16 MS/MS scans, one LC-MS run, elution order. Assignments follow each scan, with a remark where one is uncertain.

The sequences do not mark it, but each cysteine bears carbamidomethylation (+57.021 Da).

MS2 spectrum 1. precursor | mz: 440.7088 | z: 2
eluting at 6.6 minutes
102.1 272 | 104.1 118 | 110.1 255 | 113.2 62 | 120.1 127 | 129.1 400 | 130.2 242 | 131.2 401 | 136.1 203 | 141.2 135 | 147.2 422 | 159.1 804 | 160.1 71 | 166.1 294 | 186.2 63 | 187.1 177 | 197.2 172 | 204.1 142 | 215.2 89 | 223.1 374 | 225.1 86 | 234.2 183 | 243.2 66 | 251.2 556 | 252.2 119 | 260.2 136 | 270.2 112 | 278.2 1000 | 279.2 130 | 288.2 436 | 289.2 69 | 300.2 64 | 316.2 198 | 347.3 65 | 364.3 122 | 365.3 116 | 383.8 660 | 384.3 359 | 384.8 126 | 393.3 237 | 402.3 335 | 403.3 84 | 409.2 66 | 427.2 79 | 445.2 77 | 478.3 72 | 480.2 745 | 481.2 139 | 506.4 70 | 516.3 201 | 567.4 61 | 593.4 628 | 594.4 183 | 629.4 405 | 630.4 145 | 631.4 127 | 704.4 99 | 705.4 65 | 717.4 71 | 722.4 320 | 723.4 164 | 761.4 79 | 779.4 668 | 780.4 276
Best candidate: TGEISDMK 99%
Source protein: Elongation factor 2 (fusA, A9A4F5)
Protein's organism: Nitrosopumilus maritimus
Peak annotations: imm M at 104.1, y1-H2O at 129.1, a2 at 131.2, b2-H2O at 141.2, y1 at 147.2, b2 at 159.1, a3 or y2-H2O at 260.2, b3-H2O at 270.2, y2 at 278.2, b3 at 288.2, y3 at 393.3, y4 at 480.2, y4 isotope at 481.2, y5 at 593.4, y5 isotope at 594.4, y6-H2O at 704.4, y6 at 722.4, y6 isotope at 723.4, y7-H2O at 761.4, y7 at 779.4, y7 isotope at 780.4

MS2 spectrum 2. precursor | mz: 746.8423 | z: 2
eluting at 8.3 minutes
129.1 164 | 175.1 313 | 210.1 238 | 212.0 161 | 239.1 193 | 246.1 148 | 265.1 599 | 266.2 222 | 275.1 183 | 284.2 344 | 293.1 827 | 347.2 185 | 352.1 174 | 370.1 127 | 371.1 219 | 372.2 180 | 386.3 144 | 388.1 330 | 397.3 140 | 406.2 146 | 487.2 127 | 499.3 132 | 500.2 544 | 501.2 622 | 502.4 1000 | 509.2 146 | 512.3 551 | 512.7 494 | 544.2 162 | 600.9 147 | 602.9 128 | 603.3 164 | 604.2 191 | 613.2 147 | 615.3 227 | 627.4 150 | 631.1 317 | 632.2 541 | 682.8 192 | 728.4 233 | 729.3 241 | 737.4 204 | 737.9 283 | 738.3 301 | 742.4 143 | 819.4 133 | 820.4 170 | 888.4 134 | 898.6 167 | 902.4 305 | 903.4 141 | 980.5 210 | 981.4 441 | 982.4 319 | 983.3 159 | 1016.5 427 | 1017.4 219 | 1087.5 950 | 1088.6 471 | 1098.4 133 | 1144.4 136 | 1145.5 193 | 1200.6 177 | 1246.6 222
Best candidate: EYIANCDETIHK 99%
Source protein: Uncharacterized protein (Nmar_1460, A9A3U4)
Protein's organism: Nitrosopumilus maritimus
Peak annotations: y1-H2O at 129.1, a2 at 265.1, b2-H2O at 275.1, y2 at 284.2, b2 at 293.1, b3-H2O at 388.1, y3 at 397.3, b3 at 406.2, y9^2+ at 544.2, y10^2+ at 600.9, y5 at 627.4, parent-H2O^2+ at 737.9, y6 at 742.4, y7 at 902.4, y7 isotope at 903.4, y8 at 1016.5, y8 isotope at 1017.4, y9 at 1087.5, y9 isotope at 1088.6, y10 at 1200.6

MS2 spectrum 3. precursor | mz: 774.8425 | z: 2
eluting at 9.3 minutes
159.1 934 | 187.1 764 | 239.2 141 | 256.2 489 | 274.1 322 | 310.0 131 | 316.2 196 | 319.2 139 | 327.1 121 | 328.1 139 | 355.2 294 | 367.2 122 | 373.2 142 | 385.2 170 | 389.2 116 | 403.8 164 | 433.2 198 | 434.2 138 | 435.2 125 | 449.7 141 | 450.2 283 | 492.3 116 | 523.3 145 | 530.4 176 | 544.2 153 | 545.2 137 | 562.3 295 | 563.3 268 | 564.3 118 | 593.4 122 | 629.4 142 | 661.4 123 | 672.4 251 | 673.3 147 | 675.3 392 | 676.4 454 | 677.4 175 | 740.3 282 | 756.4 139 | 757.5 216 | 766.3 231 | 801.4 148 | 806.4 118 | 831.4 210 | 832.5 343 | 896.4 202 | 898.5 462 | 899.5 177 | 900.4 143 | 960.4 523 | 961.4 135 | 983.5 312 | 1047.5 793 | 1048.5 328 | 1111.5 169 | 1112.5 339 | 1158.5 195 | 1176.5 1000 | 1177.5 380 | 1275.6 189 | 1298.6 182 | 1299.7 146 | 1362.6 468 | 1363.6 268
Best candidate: SVSVESGYM[Oxidation]TDETK 99%
Source protein: Large ribosomal subunit protein uL10 (rpl10, A9A578)
Protein's organism: Nitrosopumilus maritimus
Peak annotations: a2 at 159.1, b2 at 187.1, b3-H2O at 256.2, b3 at 274.1, b4-H2O at 355.2, b4 at 373.2, y4 at 492.3, y5 at 593.4, y6 at 740.3, y8 at 960.4, y8 isotope at 961.4, y9 at 1047.5, y9 isotope at 1048.5, y10-H2O at 1158.5, y10 at 1176.5, y10 isotope at 1177.5, y11 at 1275.6, y12 at 1362.6, y12 isotope at 1363.6

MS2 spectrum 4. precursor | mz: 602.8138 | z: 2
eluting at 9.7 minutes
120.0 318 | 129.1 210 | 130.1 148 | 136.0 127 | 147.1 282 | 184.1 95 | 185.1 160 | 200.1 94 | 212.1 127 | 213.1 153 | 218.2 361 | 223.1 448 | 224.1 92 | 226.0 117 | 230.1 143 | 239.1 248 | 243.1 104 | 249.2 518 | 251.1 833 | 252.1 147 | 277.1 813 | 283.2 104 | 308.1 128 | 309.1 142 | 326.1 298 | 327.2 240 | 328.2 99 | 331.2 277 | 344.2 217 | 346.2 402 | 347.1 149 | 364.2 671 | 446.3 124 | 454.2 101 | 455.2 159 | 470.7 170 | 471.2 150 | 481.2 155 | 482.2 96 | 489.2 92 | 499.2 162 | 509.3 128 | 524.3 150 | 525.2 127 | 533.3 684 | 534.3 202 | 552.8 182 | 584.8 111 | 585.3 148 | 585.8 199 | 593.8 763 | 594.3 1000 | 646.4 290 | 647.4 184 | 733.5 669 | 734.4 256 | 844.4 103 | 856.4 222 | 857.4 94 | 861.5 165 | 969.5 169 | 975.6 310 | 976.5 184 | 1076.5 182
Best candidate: QTNQSISDIAK 99%
Source protein: histidine kinase (Nmar_1076, A9A4J4)
Protein's organism: Nitrosopumilus maritimus
Peak annotations: y1-H2O at 129.1, y1 at 147.1, y2-H2O at 200.1, b2-H2O at 212.1, b2-NH3 at 213.1, y2 at 218.2, b2 at 230.1, b3-H2O at 326.1, y3 at 331.2, b3 at 344.2, y4 at 446.3, b4-H2O at 454.2, b4-NH3 at 455.2, y5 at 533.3, y5 isotope at 534.3, parent-H2O^2+ at 594.3, y6 at 646.4, y7 at 733.5, y7 isotope at 734.4, y8-NH3 at 844.4, b8-H2O at 856.4, y8 at 861.5, b9-H2O at 969.5, y9 at 975.6, y9 isotope at 976.5, y10 at 1076.5

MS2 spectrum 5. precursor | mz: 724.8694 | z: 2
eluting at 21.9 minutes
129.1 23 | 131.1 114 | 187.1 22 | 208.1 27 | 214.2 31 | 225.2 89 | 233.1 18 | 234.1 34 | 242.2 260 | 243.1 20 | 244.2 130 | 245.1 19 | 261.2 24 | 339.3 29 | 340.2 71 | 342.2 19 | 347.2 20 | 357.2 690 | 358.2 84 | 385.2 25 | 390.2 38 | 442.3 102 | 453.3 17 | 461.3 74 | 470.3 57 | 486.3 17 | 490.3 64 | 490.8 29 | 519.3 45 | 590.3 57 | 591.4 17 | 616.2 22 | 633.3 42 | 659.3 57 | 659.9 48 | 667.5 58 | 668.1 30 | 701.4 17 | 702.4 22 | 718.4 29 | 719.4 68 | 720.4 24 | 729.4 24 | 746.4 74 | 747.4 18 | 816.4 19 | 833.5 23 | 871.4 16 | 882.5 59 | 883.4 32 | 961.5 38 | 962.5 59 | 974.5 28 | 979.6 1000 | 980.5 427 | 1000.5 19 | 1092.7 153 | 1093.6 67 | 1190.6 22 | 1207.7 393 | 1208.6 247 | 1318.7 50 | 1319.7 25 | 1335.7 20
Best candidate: IQDLPYEENLSK 99%
Source protein: 5-carboxymethyl-2-hydroxymuconate Delta-isomerase (Nmar_0310, A9A422)
Protein's organism: Nitrosopumilus maritimus
Peak annotations: y1-H2O at 129.1, a2 at 214.2, b2-NH3 at 225.2, y2 at 234.1, b2 at 242.2, b3-H2O at 339.3, b3-NH3 at 340.2, y3 at 347.2, b3 at 357.2, b3 isotope at 358.2, a4 at 442.3, b4-NH3 at 453.3, y4 at 461.3, b4 at 470.3, y8^2+ at 490.3, y5 at 590.3, y5 isotope at 591.4, y6-H2O at 701.4, y6 at 719.4, y6 isotope at 720.4, y7 at 882.5, y7 isotope at 883.4, y8-H2O at 961.5, y8-NH3 at 962.5, y8 at 979.6, y8 isotope at 980.5, y9 at 1092.7, y9 isotope at 1093.6, y10-NH3 at 1190.6, y10 at 1207.7, y10 isotope at 1208.6, y11-NH3 at 1318.7, y11-NH3 isotope at 1319.7

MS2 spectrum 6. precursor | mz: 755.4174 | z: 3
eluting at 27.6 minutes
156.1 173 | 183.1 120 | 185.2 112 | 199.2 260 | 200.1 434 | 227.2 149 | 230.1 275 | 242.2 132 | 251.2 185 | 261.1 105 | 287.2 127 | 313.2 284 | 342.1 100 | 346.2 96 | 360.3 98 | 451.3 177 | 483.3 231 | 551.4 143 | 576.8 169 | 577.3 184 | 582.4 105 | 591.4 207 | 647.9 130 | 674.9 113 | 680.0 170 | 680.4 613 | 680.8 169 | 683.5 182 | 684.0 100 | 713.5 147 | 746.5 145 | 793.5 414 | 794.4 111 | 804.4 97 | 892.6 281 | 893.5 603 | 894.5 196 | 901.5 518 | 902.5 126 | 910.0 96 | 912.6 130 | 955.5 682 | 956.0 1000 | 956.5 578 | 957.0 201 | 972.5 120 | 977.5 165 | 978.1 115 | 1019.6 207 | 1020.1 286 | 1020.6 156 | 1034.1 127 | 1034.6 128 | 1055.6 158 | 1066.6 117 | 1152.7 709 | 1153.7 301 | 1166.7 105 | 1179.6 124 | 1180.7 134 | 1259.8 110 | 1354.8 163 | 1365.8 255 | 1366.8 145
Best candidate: IIKPSNFVSVSAKPEEIYSR 90%
Source protein: Adenylate kinase (adkA, A9A5A0)
Protein's organism: Nitrosopumilus maritimus
Peak annotations: a2 at 199.2, b2 at 227.2, y18^3+ at 680.4, y12^2+ at 683.5, y7 at 893.5, y7 isotope at 894.5, y17^2+ at 955.5, y18^2+ at 1019.6, y10 at 1179.6, y12 at 1365.8, y12 isotope at 1366.8

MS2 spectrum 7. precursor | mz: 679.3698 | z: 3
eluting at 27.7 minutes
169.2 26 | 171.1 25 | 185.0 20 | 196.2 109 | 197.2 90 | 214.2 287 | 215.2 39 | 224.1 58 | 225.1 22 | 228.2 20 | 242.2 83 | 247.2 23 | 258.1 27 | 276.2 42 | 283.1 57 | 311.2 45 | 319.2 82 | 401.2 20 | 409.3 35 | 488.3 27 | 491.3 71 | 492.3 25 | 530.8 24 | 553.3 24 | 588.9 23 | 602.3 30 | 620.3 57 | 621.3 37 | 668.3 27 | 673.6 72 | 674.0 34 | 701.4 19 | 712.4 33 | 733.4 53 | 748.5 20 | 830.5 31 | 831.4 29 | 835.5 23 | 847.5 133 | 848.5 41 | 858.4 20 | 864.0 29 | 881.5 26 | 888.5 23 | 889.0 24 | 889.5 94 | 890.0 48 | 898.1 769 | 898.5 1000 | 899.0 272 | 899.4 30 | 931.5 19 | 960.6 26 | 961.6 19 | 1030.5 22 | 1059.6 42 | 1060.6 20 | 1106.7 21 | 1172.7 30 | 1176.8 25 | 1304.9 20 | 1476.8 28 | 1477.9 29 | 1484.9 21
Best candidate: QIPGRPIINSINLEGDGSR 99%
Source protein: Methionine synthase (Nmar_1267, A9A1I4)
Protein's organism: Nitrosopumilus maritimus
Peak annotations: a2 at 214.2, b2-H2O at 224.1, b2 at 242.2, a3 at 311.2, y3 at 319.2, y5 at 491.3, y5 isotope at 492.3, y6-H2O at 602.3, y6 at 620.3, y7 at 733.4, y8-NH3 at 830.5, y8 at 847.5, y8 isotope at 848.5, y17-H2O^2+ at 889.0, y17^2+ at 898.1, y9 at 960.6, y9 isotope at 961.6, y10-NH3 at 1030.5, b10-NH3 at 1059.6, b10-NH3 isotope at 1060.6, b11-NH3 at 1172.7, y14 at 1484.9

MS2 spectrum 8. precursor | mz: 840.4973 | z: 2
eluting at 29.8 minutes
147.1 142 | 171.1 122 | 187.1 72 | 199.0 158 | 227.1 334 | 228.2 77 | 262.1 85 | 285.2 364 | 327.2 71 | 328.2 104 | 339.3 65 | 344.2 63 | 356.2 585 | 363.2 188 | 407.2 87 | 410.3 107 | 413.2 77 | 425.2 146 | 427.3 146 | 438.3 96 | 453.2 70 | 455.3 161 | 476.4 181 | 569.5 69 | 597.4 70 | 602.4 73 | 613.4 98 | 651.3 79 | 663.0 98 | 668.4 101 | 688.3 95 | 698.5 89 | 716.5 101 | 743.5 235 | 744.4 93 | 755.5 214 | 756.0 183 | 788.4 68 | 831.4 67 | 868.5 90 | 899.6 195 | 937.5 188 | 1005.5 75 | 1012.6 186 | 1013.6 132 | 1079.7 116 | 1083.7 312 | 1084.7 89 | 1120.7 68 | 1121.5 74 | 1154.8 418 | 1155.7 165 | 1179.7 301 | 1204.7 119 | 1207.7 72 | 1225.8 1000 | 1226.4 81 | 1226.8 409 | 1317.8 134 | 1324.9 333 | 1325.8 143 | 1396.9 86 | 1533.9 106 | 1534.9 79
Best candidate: GINAVAAAIRPGIITDK 99%
Source protein: DNA-directed RNA polymerase subunit beta (Nmar_0347, A9A459)
Protein's organism: Nitrosopumilus maritimus
Peak annotations: y1 at 147.1, b2 at 171.1, y2 at 262.1, b3 at 285.2, a4 at 328.2, b4-NH3 at 339.3, b4 at 356.2, y3 at 363.2, a5 at 427.3, b5-NH3 at 438.3, b5 at 455.3, y4 at 476.4, b7 at 597.4, y12^2+ at 613.4, b8-NH3 at 651.3, y13^2+ at 663.0, b8 at 668.4, y14^2+ at 698.5, y7 at 743.5, y7 isotope at 744.4, y15^2+ at 755.5, parent-H2O^2+ at 831.4, y8 at 899.6, b10 at 937.5, y9 at 1012.6, y9 isotope at 1013.6, y10 at 1083.7, y10 isotope at 1084.7, y11 at 1154.8, y11 isotope at 1155.7, b13 at 1204.7, y12-H2O at 1207.7, y12 at 1225.8, b14 at 1317.8, y13 at 1324.9, y13 isotope at 1325.8, b16 at 1533.9, b16 isotope at 1534.9

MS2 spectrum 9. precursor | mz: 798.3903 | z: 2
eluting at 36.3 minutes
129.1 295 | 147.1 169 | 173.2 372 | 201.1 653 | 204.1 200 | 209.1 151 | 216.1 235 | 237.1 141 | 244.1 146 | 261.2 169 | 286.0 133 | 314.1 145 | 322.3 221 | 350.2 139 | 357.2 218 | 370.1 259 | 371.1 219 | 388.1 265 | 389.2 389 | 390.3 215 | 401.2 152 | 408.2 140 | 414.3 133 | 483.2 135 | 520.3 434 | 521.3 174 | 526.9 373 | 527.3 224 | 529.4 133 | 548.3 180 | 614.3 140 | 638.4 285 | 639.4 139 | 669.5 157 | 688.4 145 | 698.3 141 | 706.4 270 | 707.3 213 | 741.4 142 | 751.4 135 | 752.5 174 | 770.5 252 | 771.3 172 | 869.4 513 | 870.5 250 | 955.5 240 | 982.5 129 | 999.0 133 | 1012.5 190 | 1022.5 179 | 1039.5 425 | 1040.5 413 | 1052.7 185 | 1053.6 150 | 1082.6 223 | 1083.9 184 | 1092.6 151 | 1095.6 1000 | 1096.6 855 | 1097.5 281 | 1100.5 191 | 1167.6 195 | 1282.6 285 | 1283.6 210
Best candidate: TNGDLPNFVTEFNK 99%
Source protein: Uncharacterized protein (Nmar_0480, A9A190)
Protein's organism: Nitrosopumilus maritimus
Peak annotations: y1-H2O at 129.1, y1 at 147.1, b2 at 216.1, y2-NH3 at 244.1, y2 at 261.2, b4-H2O at 370.1, b4 at 388.1, y3 at 408.2, b5-H2O at 483.2, y4-NH3 at 520.3, y4-NH3 isotope at 521.3, y9^2+ at 548.3, y5 at 638.4, y5 isotope at 639.4, y9 at 1095.6, y9 isotope at 1096.6

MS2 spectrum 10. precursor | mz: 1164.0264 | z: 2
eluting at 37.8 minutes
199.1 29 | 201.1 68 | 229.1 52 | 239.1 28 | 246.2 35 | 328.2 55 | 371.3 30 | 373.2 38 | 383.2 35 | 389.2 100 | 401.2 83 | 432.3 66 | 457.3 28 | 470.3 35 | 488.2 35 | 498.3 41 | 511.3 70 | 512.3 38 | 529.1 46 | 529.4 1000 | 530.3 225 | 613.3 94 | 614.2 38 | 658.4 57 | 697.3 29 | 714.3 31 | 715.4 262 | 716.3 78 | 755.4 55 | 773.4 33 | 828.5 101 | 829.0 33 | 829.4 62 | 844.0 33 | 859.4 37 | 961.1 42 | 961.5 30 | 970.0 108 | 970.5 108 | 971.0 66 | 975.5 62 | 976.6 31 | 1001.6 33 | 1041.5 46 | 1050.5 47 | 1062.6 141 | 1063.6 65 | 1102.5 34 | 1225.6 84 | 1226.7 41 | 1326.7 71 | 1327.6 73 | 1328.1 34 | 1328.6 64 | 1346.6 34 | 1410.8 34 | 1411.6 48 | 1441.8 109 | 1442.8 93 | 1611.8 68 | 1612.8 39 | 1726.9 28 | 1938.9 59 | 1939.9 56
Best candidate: DLCPDDGLDTYSFIGEPPTSK 99%
Source protein: Alanine--tRNA ligase (alaS, A9A565)
Protein's organism: Nitrosopumilus maritimus
Peak annotations: a2 at 201.1, b2 at 229.1, b3-H2O at 371.3, b3 at 389.2, y4 at 432.3, y5-H2O at 511.3, y5 at 529.4, y5 isotope at 530.3, y11^2+ at 613.3, y6 at 658.4, y7-H2O at 697.3, y7 at 715.4, b6 at 716.3, b7-H2O at 755.4, b7 at 773.4, y8 at 828.5, y18^2+ at 970.0, y9 at 975.5, y9 isotope at 976.6, y10 at 1062.6, y10 isotope at 1063.6, b10 at 1102.5, y11 at 1225.6, y11 isotope at 1226.7, y12 at 1326.7, y12 isotope at 1327.6, y13 at 1441.8, y13 isotope at 1442.8, y15 at 1611.8, b14 at 1612.8, y16 at 1726.9, y18 at 1938.9, y18 isotope at 1939.9

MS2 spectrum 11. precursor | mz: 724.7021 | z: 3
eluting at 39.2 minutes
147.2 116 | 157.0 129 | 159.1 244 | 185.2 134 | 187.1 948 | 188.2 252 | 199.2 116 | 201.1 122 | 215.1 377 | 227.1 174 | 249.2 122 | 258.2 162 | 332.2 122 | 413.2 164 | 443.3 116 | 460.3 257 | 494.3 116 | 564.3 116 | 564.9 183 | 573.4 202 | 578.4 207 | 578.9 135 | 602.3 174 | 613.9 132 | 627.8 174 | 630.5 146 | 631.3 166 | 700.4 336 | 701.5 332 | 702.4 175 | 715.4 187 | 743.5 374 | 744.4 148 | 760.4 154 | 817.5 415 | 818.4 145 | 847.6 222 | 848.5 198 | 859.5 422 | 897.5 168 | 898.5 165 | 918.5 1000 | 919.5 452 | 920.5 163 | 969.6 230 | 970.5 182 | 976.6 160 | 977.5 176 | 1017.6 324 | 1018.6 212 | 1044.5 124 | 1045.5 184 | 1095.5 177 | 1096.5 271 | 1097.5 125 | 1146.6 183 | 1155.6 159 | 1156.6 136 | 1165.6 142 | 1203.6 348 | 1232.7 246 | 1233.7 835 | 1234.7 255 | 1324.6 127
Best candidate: KKEDEIPEWVTDEIQNAK 99%
Source protein: Uncharacterized protein (Nmar_0045, A9A536)
Protein's organism: Nitrosopumilus maritimus
Peak annotations: y1 at 147.2, imm W at 159.1, y3 at 332.2, y4 at 460.3, y5 at 573.4, b9^2+ at 578.4, y10^2+ or a5 at 602.3, b10^2+ at 627.8, b5 at 630.5, y6 at 702.4, y12^2+ at 715.4, b6 at 743.5, b6 isotope at 744.4, y7 at 817.5, y7 isotope at 818.4, y8 at 918.5, y8 isotope at 919.5, y9 at 1017.6, y9 isotope at 1018.6, b9 at 1155.6, b9 isotope at 1156.6, y10 at 1203.6

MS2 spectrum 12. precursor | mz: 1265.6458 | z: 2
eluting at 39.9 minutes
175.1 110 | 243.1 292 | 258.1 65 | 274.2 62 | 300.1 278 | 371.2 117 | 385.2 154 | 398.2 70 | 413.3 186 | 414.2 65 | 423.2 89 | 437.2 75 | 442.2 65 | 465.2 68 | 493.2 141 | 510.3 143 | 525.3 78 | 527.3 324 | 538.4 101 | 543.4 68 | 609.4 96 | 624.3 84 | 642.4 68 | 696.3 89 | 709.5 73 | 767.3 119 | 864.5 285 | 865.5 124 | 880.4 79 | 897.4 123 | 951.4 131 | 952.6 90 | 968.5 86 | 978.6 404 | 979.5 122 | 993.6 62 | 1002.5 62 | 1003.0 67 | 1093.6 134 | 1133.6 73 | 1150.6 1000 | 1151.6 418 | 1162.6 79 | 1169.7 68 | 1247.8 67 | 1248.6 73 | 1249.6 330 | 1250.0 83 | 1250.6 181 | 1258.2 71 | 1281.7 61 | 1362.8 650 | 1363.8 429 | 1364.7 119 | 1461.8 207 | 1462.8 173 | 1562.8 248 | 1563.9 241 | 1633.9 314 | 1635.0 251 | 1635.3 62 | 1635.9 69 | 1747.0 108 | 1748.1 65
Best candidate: NQGINPCLATVLVGDNPASATYVR 99%
Source protein: Bifunctional protein FolD (folD, A9A4N5)
Protein's organism: Nitrosopumilus maritimus
Peak annotations: y1 at 175.1, b2 at 243.1, y2 at 274.2, b3 at 300.1, a4 at 385.2, b4 at 413.3, b4 isotope at 414.2, y3 at 437.2, b5-NH3 at 510.3, b5 at 527.3, y4 at 538.4, y5 at 609.4, b6 at 624.3, y6 at 696.3, b7-NH3 at 767.3, y8 at 864.5, y8 isotope at 865.5, b8-NH3 at 880.4, b8 at 897.4, b9-NH3 at 951.4, b9-NH3 isotope at 952.6, b9 at 968.5, y9 at 978.6, y9 isotope at 979.5, y19-H2O^2+ at 993.6, y19^2+ at 1002.5, y10 at 1093.6, y11-NH3 at 1133.6, y11 at 1150.6, y11 isotope at 1151.6, y12 at 1249.6, b12 at 1281.7, y13 at 1362.8, y13 isotope at 1363.8, y14 at 1461.8, y14 isotope at 1462.8, y15 at 1562.8, y15 isotope at 1563.9, y16 at 1633.9, y16 isotope at 1635.0, y17 at 1747.0, y17 isotope at 1748.1

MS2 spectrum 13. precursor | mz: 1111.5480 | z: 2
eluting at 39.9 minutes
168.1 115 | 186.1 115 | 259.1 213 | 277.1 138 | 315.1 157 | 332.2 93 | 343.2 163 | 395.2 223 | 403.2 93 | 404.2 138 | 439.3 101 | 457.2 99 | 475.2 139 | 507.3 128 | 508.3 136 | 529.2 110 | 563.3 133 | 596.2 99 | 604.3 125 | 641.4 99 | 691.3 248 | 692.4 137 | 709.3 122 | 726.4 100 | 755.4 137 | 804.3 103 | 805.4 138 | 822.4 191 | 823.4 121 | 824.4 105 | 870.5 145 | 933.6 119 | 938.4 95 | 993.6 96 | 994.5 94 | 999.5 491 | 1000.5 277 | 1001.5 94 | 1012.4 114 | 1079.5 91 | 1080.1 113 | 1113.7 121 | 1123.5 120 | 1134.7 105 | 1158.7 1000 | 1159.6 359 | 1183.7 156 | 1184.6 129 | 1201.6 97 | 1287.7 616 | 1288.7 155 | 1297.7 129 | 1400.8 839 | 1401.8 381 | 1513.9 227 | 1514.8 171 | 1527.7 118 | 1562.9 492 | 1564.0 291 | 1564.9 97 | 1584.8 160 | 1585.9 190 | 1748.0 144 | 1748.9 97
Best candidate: NSICYAIIEPQGIEMVDAAK 90%
Source protein: NFACT RNA-binding domain-containing protein (Nmar_0055, A9A546)
Protein's organism: Nitrosopumilus maritimus
Peak annotations: b3 at 315.1, y4 at 404.2, b4-H2O at 457.2, b4 at 475.2, b6-H2O at 691.3, b6 at 709.3, b7-H2O at 804.3, b7-NH3 at 805.4, b7 at 822.4, b7 isotope at 823.4, y9 at 933.6, y11 at 1158.7, y11 isotope at 1159.6, y12 at 1287.7, y12 isotope at 1288.7, y13 at 1400.8, y13 isotope at 1401.8, y14 at 1513.9, y14 isotope at 1514.8, y15 at 1584.8, y15 isotope at 1585.9, y16 at 1748.0, y16 isotope at 1748.9

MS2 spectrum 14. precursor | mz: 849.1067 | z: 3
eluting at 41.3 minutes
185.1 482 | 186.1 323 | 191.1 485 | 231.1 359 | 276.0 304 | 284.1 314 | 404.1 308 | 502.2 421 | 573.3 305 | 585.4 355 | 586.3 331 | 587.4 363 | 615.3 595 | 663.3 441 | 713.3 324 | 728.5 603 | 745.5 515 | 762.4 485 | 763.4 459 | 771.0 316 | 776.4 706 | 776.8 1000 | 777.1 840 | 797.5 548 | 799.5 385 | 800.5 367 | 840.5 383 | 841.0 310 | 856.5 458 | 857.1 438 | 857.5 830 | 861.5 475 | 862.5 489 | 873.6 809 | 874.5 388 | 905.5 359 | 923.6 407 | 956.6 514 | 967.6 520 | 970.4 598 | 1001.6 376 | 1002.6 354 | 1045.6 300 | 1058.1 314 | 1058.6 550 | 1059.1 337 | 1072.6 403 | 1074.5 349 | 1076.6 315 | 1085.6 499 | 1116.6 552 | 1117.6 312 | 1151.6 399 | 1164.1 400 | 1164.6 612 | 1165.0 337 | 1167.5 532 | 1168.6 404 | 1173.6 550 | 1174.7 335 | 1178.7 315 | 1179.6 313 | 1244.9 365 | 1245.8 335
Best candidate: unidentified

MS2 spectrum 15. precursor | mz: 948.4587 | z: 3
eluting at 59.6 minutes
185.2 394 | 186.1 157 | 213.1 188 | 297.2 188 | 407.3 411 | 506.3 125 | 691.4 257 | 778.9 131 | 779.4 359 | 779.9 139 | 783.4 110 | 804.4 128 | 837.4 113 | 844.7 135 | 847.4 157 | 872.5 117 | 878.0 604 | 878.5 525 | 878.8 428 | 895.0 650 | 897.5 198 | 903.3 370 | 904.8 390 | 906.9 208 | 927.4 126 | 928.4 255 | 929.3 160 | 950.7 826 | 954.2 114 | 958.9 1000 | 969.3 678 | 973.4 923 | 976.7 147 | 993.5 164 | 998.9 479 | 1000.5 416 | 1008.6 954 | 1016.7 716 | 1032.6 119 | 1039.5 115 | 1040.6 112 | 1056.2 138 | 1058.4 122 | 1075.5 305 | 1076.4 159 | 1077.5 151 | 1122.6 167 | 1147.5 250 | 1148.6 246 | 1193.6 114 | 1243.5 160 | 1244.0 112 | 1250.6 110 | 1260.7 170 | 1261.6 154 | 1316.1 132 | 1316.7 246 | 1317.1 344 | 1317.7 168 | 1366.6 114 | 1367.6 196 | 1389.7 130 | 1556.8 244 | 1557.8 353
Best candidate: IVPSANNADEEFPAQLDEVIHMFEK 90%
Source protein: Blue (Type 1) copper domain protein (Nmar_0815, A9A5K0)
Protein's organism: Nitrosopumilus maritimus
Peak annotations: a2 at 185.2, b2 at 213.1, b10^2+ at 506.3, y5 at 691.4, y13^2+ at 779.4, b15-H2O^2+ at 783.4, y6 at 804.4, y23^3+ at 878.0, b17-H2O^2+ at 897.5, y7 at 903.3, b10-H2O at 993.5, y8 at 1032.6, y19-H2O^2+ or b11-H2O at 1122.6, y9 at 1147.5, y10-NH3 at 1243.5, y10 at 1260.7, y10 isotope at 1261.6, y23^2+ at 1316.1, b13-H2O at 1366.6, y13 at 1556.8

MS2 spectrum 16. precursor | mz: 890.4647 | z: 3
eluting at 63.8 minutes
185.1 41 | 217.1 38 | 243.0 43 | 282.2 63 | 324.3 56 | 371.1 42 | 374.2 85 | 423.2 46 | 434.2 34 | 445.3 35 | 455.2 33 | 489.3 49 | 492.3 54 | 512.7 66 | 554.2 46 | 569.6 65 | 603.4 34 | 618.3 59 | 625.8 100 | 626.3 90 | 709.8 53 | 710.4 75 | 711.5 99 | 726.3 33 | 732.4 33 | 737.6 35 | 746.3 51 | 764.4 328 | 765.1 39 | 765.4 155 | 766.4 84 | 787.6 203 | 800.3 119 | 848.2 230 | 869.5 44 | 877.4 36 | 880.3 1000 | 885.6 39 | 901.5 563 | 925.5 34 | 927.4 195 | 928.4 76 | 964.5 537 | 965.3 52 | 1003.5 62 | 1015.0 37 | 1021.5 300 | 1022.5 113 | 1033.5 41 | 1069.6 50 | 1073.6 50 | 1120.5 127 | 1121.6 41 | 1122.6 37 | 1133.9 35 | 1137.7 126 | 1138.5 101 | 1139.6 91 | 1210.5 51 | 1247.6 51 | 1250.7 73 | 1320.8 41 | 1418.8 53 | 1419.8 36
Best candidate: MIEPNQDVPIIVSLVGSIPEDFEK 90%
Source protein: Dihydroorotate dehydrogenase (pyrD, A9A3M4)
Protein's organism: Nitrosopumilus maritimus
Peak annotations: a2 at 217.1, b3 at 374.2, y3 at 423.2, b11^2+ at 625.8, y6-H2O at 746.3, y6 at 764.4, y7 at 877.4, b8 at 927.4, b8 isotope at 928.4, y8 at 964.5, y9-H2O at 1003.5, y9 at 1021.5, y9 isotope at 1022.5, y10 at 1120.5, y10 isotope at 1121.6, b10 at 1137.7, b10 isotope at 1138.5, b11 at 1250.7, y12 at 1320.8, b13-H2O at 1418.8

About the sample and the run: Derived from Nitrosopumilus maritimus SCM1. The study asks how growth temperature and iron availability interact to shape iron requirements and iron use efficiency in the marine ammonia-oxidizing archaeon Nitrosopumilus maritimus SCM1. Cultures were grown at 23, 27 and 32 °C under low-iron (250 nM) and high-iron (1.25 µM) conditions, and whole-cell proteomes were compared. Conditions of this sample: strain: SCM1; material: whole cells; medium: trace metal clean medium with 1 mM ammonia. The protein sample was treated with trypsin for digestion. Recorded on Orbitrap Fusion. Fragment masses are of low resolution, good to about 0.5 m/z.